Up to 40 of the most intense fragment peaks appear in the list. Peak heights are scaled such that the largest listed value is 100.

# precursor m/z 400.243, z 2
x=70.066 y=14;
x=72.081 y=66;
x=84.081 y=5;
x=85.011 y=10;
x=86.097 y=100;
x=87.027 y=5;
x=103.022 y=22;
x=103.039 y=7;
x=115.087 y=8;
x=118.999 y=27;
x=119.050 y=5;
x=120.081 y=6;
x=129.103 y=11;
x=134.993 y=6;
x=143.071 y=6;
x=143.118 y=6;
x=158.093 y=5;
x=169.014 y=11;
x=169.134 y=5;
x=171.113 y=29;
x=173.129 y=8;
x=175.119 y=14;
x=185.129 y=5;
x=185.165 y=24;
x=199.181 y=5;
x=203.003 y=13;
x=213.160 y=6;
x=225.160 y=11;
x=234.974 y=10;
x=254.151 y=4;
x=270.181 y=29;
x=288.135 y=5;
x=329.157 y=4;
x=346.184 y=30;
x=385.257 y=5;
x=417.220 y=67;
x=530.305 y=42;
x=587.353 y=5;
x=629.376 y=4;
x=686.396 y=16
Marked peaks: 175.12 = y1+ | 346.18 = y4+ | 417.22 = y5+ | 530.31 = y6+ | 629.38 = y7+ | 686.40 = y8+ | 171.11 = b2+ | 270.18 = b3+ | 158.09 = y1-NH3+ | 329.16 = y4-NH3+ | 143.12 = a2+ | 185.13 = int(IA) | 185.17 = int(VI-CO) | 213.16 = int(VI) | 72.08 = imm. V | 86.10 = imm. L/I
Top candidate: IGVIAGGGR
Match confidence: 0.99
Alternative assignments: none
Mods: none | Molecular formula: C34H62N12O10 | Backbone bonds with an ion: 6 of 8 | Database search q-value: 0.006 | Observed mass: 798.471 Da | Peptide ends: one end was not made by the enzyme

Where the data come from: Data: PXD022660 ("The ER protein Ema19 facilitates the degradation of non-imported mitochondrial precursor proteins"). The study covers Chlamydomonas reinhardtii and Saccharomyces cerevisiae. Sample details: material: cell lysate; medium: full medium with 2% glucose; extract: GFP-Trap co-immunoprecipitation, on-bead tryptic digest. The proteins underwent trypsin digestion. The instrument used was Q Exactive HF. The peak lists were processed by MaxQuant, which moves fragments of known charge to their 1+ m/z.